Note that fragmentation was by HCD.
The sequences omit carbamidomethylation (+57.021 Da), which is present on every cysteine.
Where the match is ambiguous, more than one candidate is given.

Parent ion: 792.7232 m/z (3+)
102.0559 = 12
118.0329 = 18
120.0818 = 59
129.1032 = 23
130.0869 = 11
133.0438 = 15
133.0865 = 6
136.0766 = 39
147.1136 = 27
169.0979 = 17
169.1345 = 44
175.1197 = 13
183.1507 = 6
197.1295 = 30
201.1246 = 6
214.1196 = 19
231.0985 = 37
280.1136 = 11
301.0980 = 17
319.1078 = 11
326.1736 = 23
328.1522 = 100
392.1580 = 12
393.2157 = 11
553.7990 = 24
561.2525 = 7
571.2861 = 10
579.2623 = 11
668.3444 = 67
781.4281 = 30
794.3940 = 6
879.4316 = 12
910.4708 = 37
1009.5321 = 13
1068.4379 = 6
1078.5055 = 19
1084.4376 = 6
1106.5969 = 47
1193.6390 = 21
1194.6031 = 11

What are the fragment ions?
147.1136 (y1), 571.2861 (y5), 668.3444 (y6), 781.4281 (y7), 910.4708 (y8), 1009.5321 (y9), 1106.5969 (y10), 553.7990 (y10^2+), 1193.6390 (y11), 319.1078 (b3), 579.2623 (b5), 129.1032 (y1-18), 130.0869 (y1-17), 301.0980 (b3-18), 561.2525 (b5-18), 169.1345 (int. PV-28), 197.1295 (int. PV), 214.1196 (int. NV), 326.1736 (int. PVE), 392.1580 (int. NNY), 102.0559 (imm. E), 120.0818 (imm. F), 133.0438 (imm. C(cam)), 136.0766 (imm. Y)

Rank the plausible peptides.
1. GTCFINNYNVSPVELPFGGYK [99%]

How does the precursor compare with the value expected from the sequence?
The error is +9.3 ppm, given a calculated m/z of 792.7158.

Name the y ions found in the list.
y1, y5, y6, y7, y8, y9, y10 and y11.

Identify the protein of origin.
4-trimethylaminobutyraldehyde dehydrogenase (ALDH9A1, P49189), residues 441 to 461.

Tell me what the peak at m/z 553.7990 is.
m/z 553.7990 is assigned as y10^2+, that is, the last 10 residues (PVELPFGGYK), charge 2+.